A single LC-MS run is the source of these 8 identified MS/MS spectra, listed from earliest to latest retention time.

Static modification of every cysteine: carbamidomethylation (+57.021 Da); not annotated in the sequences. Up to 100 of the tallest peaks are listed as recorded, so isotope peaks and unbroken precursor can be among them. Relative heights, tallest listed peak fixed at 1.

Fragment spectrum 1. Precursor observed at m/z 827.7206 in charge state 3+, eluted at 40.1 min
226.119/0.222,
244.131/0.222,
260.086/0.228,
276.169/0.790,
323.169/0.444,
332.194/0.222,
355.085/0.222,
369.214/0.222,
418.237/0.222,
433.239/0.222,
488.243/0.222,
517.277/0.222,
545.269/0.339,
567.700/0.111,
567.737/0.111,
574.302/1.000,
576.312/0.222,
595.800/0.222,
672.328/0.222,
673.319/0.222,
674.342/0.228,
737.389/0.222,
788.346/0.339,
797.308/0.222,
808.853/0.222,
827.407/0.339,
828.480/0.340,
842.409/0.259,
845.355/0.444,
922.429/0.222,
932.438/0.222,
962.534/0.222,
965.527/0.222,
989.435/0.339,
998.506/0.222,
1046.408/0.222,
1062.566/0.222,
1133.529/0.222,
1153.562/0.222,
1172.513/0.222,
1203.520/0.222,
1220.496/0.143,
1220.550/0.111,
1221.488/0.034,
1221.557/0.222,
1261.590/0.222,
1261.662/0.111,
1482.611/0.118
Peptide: AGPPPPGPPPPPMASSGGSGDQGPDTR
ID confidence: 0.90
Mods: none
Formula: C105H161N31O37S
Share of listed intensity explained: 39%
Bonds covered: 12 of 26
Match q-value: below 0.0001
Identified fragments:
ion	m/z
b(3)	226.119
SGD internal	260.086
y(2)	276.169
b(4)	323.169
y(4)	488.243
b(6)	517.277
y(5)	545.269
b(7)	574.302
y(6)	673.319
y(7)	788.346
y(17)²⁺	808.853
y(10)	989.435
y(13)	1220.496
b(14)	1261.662

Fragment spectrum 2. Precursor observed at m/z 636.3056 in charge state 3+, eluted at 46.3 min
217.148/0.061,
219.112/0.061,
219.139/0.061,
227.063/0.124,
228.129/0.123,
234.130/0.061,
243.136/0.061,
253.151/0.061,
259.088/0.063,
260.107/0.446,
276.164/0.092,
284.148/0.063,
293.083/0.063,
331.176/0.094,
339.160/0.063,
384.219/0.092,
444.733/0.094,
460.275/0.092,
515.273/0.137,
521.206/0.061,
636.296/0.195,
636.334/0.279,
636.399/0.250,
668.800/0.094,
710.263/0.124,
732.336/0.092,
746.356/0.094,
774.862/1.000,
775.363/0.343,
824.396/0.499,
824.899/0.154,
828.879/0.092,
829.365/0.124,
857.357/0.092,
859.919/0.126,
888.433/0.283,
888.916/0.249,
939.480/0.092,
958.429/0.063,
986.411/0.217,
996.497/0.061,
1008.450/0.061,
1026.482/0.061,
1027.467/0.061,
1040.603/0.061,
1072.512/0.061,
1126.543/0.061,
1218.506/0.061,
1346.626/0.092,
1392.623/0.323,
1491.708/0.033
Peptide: MGAVGVGGQFDRPAEMER
ID confidence: 0.90
Mods: none
Formula: C79H127N25O26S2
Share of listed intensity explained: 48%
Bonds covered: 7 of 17
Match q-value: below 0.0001
Identified fragments:
ion	m/z
b(3)	260.107
b(6)	515.273
y(6)	732.336
y(13)²⁺	746.356
y(14)²⁺	774.862
y(14)²⁺ isotope	775.363
y(15)²⁺	824.396
y(15)²⁺ isotope	824.899
y(16)²⁺	859.919
y(7)	888.433
y(12)	1392.623
y(13)	1491.708

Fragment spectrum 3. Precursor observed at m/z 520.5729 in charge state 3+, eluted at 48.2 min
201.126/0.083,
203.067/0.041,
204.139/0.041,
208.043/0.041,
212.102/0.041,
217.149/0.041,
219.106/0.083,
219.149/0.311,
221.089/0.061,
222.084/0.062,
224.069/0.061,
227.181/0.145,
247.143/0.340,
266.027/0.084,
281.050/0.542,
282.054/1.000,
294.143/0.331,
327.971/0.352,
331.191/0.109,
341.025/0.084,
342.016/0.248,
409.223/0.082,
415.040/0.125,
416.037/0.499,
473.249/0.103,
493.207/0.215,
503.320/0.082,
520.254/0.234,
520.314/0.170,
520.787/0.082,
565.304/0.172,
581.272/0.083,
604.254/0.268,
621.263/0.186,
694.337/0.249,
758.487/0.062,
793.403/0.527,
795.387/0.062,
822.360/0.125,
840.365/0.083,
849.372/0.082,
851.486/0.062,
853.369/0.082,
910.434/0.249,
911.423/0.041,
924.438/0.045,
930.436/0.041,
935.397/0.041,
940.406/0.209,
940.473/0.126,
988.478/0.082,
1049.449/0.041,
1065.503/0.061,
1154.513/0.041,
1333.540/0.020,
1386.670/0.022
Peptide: TVYFAEEVQCEGK
ID confidence: 0.90
Mods: only the fixed ones
Formula: C68H102N16O24S
Share of listed intensity explained: 9%
Bonds covered: 6 of 12
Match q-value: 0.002
Identified fragments:
ion	m/z
b(2)	201.126
y(4)	493.207
y(5)	621.263
b(7)-H2O	822.360
b(7)	840.365
y(7)	849.372
y(9)	1049.449

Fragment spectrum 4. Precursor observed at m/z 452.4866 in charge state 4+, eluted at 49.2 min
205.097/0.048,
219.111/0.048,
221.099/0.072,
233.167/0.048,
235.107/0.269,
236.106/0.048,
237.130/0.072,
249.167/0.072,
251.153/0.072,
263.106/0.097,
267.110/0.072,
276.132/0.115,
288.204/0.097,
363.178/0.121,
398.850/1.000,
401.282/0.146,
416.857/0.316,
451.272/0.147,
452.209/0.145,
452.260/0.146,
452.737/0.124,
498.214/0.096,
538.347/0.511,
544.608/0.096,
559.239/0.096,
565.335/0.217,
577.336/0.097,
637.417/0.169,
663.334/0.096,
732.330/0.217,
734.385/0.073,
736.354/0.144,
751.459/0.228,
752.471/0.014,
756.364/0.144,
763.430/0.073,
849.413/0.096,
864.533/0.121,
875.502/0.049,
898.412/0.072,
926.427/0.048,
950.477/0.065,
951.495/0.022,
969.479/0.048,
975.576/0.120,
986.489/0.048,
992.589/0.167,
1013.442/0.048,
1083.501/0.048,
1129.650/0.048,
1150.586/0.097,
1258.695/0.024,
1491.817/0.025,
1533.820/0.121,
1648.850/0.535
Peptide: SADFQEHQLNVHLLR
ID confidence: 0.99
Mods: none
Formula: C79H123N25O24
Share of listed intensity explained: 35%
Bonds covered: 11 of 14
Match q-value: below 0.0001
Identified fragments:
ion	m/z
y(6)³⁺	251.153
y(2)	288.204
y(3)	401.282
y(4)	538.347
y(9)²⁺	565.335
y(5)	637.417
y(6)	751.459
y(7)	864.533
y(8)-NH3	975.576
y(8)	992.589
y(9)	1129.650
y(10)	1258.695
y(12)	1533.820
y(13)	1648.850

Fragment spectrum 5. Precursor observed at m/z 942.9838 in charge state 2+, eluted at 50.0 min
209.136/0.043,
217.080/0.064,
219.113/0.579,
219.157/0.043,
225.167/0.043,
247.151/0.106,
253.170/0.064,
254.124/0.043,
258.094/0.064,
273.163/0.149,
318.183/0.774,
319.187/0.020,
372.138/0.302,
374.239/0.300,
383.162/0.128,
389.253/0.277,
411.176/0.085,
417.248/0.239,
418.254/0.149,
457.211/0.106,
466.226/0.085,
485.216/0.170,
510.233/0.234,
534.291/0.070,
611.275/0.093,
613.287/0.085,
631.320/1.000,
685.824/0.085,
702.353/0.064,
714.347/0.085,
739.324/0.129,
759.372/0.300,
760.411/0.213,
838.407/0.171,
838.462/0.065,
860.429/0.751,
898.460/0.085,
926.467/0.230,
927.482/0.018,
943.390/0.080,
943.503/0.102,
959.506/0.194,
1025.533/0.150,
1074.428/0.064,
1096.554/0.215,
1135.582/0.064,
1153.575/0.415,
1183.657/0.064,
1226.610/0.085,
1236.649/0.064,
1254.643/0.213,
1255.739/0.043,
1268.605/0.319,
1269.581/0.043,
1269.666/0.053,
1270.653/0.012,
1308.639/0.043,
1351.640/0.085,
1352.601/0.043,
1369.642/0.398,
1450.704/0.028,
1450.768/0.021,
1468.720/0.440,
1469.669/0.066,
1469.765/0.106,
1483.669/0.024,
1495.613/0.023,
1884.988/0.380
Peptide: FAVVVTDGHVTGAPCGGIK
ID confidence: 0.99
Mods: only the fixed ones
Formula: C83H133N23O25S
Share of listed intensity explained: 65%
Bonds covered: 13 of 18
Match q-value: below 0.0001
Source protein: VWFA domain-containing protein (LOC110501989, A0A8C7W8L1)
Identified fragments:
ion	m/z
TD internal	217.080
b(2)	219.113
b(3)	318.183
b(3) isotope	319.187
y(4)	374.239
a(4)	389.253
b(4)	417.248
PCGGI internal	485.216
y(6)	631.320
y(7)	702.353
y(8)	759.372
y(9)	860.429
b(9)	926.467
y(10)	959.506
b(10)	1025.533
y(11)	1096.554
y(12)-H2O	1135.582
y(12)	1153.575
b(13)-H2O	1236.649
b(13)	1254.643
y(13)	1268.605
y(14)-H2O	1351.640
y(14)-NH3	1352.601
y(14)	1369.642
y(15)-H2O	1450.704
y(15)	1468.720

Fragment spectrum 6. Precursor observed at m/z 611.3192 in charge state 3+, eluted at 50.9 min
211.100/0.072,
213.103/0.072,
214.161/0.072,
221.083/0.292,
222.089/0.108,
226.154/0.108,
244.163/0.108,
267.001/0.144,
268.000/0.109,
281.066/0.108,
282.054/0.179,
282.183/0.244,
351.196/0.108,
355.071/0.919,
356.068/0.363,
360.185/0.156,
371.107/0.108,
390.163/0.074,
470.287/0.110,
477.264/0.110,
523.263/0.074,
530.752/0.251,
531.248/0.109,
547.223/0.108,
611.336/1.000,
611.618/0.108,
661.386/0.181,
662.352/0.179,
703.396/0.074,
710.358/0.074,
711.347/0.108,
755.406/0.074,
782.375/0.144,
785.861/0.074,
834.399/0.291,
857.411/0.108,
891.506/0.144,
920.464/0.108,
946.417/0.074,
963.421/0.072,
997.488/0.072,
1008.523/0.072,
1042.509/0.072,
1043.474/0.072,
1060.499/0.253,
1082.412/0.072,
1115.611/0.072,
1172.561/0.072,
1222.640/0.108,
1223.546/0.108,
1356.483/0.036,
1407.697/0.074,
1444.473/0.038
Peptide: VTVLPVYPEGDGQTQTK
ID confidence: 0.90
Mods: none
Formula: C81H130N20O28
Share of listed intensity explained: 20%
Bonds covered: 5 of 16
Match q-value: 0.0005
Source protein: Collagen alpha-1(XII) chain (GSONMT00009860001, A0A060X6I8)
Identified fragments:
ion	m/z
b(3)-H2O	282.183
y(4)	477.264
y(10)²⁺	530.752
y(6)	662.352
y(8)	834.399
y(9)-NH3	946.417
y(10)-NH3	1043.474
y(10)	1060.499
y(11)	1223.546

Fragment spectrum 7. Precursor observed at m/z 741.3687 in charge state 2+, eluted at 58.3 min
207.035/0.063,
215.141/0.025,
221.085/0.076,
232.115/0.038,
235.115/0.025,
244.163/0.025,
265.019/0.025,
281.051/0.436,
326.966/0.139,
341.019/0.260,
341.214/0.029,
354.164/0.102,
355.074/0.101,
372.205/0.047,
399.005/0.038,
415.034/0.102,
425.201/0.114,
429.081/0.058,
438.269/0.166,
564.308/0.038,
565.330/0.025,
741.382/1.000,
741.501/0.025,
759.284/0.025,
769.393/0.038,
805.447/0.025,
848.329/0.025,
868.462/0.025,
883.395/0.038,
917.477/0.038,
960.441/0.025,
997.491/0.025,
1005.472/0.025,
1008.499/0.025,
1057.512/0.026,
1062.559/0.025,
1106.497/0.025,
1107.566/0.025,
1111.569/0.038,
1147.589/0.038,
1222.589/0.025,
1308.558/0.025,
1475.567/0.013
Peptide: [Gln->pyro-Glu]-QELAVFSNGDPPPK
ID confidence: 0.90
Mods: cyclisation to pyroglutamate on the N-terminus
Formula: C67H100N16O22
Share of listed intensity explained: 13%
Bonds covered: 5 of 13
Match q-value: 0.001
Identified fragments:
ion	m/z
y(2)	244.163
y(3)	341.214
b(3)	354.164
b(4)	425.201
y(4)	438.269
y(10)	1057.512

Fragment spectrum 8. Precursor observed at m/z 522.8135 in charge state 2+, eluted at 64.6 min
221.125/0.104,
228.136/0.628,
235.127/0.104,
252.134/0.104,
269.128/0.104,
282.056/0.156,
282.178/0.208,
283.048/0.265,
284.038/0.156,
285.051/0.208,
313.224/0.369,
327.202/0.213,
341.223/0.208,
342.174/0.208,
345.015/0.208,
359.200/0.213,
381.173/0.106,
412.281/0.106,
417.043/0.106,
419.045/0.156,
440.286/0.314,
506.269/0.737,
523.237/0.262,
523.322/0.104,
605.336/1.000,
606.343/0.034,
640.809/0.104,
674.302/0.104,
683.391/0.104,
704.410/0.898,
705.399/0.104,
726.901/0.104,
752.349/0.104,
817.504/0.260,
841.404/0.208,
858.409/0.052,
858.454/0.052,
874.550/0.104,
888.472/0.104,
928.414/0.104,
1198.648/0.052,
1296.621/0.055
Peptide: GGLLVVFPSR
ID confidence: 0.99
Mods: none
Formula: C49H81N13O12
Share of listed intensity explained: 55%
Bonds covered: 5 of 9
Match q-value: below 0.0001
Identified fragments:
ion	m/z
b(3)	228.136
a(4)	313.224
b(4)	341.223
y(3)-NH3	342.174
y(3)	359.200
b(5)	440.286
y(4)	506.269
y(5)	605.336
y(5) isotope	606.343
y(6)	704.410
y(7)	817.504

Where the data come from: Material from Oncorhynchus mykiss was analysed. Rainbow trout were bath-exposed to Yersinia ruckeri biotype 1 (CSF007-82) or biotype 2 (A7959-11), or mock-exposed to sterile broth, and the posterior intestinal mucosa was sampled to profile proteome changes. Pools of three fish form three biological replicates per group; these runs are the information-dependent acquisition runs at 3 days post exposure. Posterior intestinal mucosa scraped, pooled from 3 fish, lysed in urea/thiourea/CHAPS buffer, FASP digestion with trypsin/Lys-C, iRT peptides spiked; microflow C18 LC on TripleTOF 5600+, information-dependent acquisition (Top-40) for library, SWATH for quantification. Digest: trypsin. These spectra were measured on TripleTOF 5600.